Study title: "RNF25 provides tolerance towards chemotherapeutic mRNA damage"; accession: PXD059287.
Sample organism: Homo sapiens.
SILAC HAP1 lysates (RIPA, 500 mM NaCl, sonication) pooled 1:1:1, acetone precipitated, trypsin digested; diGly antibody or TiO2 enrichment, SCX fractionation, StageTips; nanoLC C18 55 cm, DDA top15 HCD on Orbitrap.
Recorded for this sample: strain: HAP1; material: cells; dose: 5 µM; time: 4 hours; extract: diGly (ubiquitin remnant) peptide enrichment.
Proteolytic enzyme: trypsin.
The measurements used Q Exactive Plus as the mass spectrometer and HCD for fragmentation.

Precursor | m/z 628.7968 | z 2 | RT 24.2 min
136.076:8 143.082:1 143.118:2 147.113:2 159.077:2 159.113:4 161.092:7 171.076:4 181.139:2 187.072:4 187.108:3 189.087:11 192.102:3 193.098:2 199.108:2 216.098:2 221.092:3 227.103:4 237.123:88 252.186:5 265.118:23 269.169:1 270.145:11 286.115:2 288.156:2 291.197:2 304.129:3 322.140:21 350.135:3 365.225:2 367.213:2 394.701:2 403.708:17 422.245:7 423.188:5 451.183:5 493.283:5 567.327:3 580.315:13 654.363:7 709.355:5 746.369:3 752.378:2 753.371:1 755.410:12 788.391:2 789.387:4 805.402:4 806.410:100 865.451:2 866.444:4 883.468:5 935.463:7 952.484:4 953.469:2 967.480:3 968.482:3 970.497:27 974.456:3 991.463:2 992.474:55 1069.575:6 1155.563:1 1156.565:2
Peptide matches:
* TYGEPESAGPSR[+6.0201]: confident
Molecular formula: C46[13C]6H79N15O21 | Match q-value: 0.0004 | Source protein: Emerin (EMD, P50402) | Location: 104-115 | Taxon: Homo sapiens
Peaks accounted for:
mz,ion
136.076,immonium Y
159.077,internal SA
181.139,y1
187.072,internal GE
193.098,internal YG-CO
199.108,internal EP-CO
216.098,internal SAG
221.092,internal YG
227.103,internal EP
237.123,a2
265.118,b2
304.129,b3-H2O
322.140,b3
350.135,internal YGE
365.225,y3
394.701,y8-H2O(2+)
403.708,y8(2+)
422.245,y4
423.188,a4
451.183,b4
493.283,y5
580.315,y6
709.355,y7
789.387,y8-NH3
806.410,y8
974.456,y10-H2O
992.474,y10